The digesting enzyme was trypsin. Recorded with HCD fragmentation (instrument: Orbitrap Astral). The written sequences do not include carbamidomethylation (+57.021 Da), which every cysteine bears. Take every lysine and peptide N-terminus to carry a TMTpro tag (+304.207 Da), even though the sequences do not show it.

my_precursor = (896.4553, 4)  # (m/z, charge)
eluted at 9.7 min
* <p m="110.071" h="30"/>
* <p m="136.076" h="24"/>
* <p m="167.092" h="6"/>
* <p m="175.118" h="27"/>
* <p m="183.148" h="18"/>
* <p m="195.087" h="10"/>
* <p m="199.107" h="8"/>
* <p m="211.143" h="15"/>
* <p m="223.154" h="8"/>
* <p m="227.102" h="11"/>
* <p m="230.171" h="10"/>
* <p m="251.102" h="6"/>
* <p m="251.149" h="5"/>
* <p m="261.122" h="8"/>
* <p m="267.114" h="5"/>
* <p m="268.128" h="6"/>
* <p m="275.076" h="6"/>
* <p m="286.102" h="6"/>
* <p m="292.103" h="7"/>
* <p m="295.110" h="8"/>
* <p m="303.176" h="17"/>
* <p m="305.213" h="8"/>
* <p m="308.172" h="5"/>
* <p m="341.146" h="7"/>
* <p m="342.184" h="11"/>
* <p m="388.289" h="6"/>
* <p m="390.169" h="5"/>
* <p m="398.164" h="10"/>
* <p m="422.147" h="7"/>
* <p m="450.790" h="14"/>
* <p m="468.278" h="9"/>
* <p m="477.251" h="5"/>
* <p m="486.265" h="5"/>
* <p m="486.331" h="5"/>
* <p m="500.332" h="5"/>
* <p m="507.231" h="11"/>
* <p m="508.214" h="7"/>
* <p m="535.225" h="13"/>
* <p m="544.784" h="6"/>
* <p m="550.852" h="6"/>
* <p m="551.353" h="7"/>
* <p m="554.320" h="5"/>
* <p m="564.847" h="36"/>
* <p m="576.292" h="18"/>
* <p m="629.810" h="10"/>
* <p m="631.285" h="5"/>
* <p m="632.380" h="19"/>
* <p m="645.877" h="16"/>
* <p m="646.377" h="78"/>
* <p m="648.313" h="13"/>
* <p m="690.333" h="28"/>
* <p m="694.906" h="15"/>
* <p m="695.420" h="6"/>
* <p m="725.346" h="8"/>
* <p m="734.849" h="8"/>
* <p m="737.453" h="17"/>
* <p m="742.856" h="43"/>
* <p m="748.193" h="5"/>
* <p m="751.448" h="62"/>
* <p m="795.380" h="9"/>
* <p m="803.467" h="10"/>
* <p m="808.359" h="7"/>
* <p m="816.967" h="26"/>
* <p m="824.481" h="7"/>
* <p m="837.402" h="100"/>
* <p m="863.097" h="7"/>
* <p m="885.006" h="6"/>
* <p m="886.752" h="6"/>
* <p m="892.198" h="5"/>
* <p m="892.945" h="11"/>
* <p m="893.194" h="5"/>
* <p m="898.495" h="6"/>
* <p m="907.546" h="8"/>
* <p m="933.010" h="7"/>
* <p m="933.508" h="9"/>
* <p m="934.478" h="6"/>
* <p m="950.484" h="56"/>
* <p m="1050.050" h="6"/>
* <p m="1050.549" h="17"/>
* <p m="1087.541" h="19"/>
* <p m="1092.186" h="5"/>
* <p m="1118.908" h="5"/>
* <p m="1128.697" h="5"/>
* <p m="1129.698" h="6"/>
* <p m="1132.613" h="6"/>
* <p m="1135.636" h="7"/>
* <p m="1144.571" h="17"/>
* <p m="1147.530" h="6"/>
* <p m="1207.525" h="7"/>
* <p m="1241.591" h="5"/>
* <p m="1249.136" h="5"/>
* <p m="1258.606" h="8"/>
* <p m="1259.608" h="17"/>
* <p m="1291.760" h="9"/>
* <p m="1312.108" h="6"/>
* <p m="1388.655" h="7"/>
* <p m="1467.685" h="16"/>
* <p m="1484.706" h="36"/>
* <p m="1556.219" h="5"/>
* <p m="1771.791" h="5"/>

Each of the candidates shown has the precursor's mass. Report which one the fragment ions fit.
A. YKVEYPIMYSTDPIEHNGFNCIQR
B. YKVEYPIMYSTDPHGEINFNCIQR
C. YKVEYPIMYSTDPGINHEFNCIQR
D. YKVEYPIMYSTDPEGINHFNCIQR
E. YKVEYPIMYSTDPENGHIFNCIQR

Which one? E, YKVEYPIMYSTDPENGHIFNCIQR.

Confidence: firm, 99%
Marked peaks: 110.071 = imm. H | 136.076 = imm. Y | 167.092 = int(GH-CO) | 175.118 = y1 | 183.148 = int(PI-CO) | 195.087 = int(GH) | 199.107 = int(PE-CO) | 211.143 = int(PI) | 223.154 = int(HI-CO) | 227.102 = int(PE) | 251.102 = int(YS) | 251.149 = int(HI) | 261.122 = int(YP) | 267.114 = int(MY-CO) | 295.110 = int(MY) | 303.176 = y2 | 305.213 = cleaved tag | 308.172 = int(GHI) | 341.146 = int(PEN) | 342.184 = int(PIM) | 398.164 = int(PENG) | 422.147 = int(FNC) | 450.790 = b2²⁺ | 468.278 = b1 | 500.332 = b3²⁺ | 535.225 = int(PENGH) | 564.847 = b4²⁺ | 576.292 = y4 | 629.810 = y10²⁺ | 646.377 = b5²⁺ | 648.313 = int(PENGHI) | 690.333 = y5 | 694.906 = b6²⁺ | 742.856 = y12²⁺ | 751.448 = b7²⁺ | 816.967 = b8²⁺ | 824.481 = int(KVEY) | 837.402 = y6 | 892.198 = parent-NH3⁴⁺ | 898.495 = b9²⁺ | 933.010 = b10-H2O²⁺ | 933.508 = b10-NH3²⁺ | 950.484 = y7 | 1050.050 = b12²⁺ | 1087.541 = y8 | 1128.697 = b4 | 1129.698 = b4+i | 1144.571 = y9 | 1241.591 = y10-NH3 | 1258.606 = y10 | 1291.760 = b5 | 1467.685 = y12-NH3 | 1484.706 = y12